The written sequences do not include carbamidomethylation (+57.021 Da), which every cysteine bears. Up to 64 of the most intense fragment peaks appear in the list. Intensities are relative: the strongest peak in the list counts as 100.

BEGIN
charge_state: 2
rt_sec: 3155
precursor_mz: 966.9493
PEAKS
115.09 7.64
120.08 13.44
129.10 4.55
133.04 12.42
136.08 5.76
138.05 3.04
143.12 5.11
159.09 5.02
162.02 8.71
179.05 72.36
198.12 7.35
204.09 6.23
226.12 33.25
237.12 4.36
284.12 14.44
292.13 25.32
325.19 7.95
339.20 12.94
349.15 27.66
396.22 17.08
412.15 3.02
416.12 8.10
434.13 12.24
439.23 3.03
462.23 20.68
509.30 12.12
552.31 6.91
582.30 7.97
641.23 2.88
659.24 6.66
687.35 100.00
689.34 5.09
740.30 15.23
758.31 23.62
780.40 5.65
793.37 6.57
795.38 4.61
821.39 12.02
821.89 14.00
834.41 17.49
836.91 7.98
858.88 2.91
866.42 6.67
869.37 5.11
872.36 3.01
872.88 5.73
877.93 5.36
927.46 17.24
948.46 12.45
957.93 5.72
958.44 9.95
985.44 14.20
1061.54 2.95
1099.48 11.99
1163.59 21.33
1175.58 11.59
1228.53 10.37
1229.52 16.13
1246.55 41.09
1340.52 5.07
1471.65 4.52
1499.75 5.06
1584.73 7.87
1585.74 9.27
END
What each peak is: y1 +C (179.05); y2 +L (292.13); y3 +G (349.15); y4 +L (462.23); y6 +PQ (687.35); y7 +F (834.41); y8 +N (948.46); y9 +I (1061.54); y10 +N (1175.58); y13 +PQV (1499.75); b4 (434.13); b6 +PQ (659.24); b7 +V (758.31); b8 +N (872.36); b9 +I (985.44); b10 +N (1099.48); b11 +F (1246.55); b13 +PQ (1471.65); b14 +L (1584.73); b4-H2O (416.12); b6-H2O (641.23); b7-H2O (740.30); b11-H2O (1228.53); b11-NH3 (1229.52); parent-H2O 2+ (957.93); parent-NH3 2+ (958.44); int. PQ-CO (198.12); int. PQ (226.12); int. PQV (325.19); int. PQL (339.20); int. PQLG (396.22); int. PQVN (439.23); int. PQLGL (509.30); int. PQVNI (552.31); Imm-F (120.08); Imm-C(cam) (133.04); b14 iso1 (1585.74)
Proposed peptides:
1. EGSCPQVNINFPQLGLC | confident
Mods: only the fixed ones; Monoisotopic mass: 1931.8870 Da; Cleavages seen: 11 of 16; Taxon: Homo sapiens; Stretches of unproven order: E1-C4, P5-Q6, P12-Q13

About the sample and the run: organism=Homo sapiens. Sample details: material: urine. Ion dissociation was performed by HCD.